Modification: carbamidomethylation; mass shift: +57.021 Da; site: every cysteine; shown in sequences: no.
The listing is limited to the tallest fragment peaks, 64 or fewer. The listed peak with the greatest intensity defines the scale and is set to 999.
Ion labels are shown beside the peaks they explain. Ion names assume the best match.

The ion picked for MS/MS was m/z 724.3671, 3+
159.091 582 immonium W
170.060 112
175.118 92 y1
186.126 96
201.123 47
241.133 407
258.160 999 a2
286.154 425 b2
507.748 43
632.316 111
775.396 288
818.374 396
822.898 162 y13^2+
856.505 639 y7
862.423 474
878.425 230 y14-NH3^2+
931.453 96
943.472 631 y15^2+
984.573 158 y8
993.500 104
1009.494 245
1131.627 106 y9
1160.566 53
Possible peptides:
1) WVIQCSEHFQPLLNLMR (90%)
Mods: only the fixed ones
Error: -1.0 ppm
Intensity explained: 62%
Backbone bonds with an ion: 6 of 16
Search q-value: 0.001
Neutral mass: 2170.079 Da
Order not fixed by the main ion series: W1-V2, I3-Q4, C5-H8, P11-M16

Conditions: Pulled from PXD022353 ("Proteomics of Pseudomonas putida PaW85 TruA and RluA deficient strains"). Species of origin: Pseudomonas putida KT2440. Sample details: strain: PaW85 (KT2440 isogenic); material: whole cells; genotype: rluA deletion; medium: M9 glucose + casamino acids; time: mid-log phase. Cleavage enzyme: trypsin. Data acquired on LTQ Orbitrap XL.